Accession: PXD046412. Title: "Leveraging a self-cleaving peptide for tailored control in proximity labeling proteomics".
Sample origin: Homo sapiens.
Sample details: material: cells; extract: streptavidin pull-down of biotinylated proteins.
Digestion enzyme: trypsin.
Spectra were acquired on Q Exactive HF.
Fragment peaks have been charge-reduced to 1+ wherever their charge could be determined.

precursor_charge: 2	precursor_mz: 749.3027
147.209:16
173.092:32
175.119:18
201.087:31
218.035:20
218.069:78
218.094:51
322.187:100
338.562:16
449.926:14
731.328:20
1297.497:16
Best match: AEEDEDKEDDFR - high, 90%
Modified residues: none
Elemental formula: C60H88N16O29
Calculated mass: 1496.5903 Da
Backbone bonds with an ion: 3 of 11
Taxon: Homo sapiens
Precursor neutral mass: 1496.591 Da
Residues the ladder does not order: A1-E2, E3-D10
Identified fragments: {"175.12": "y1", "322.19": "y2", "1297.50": "y10", "201.09": "b2", "173.09": "a2"}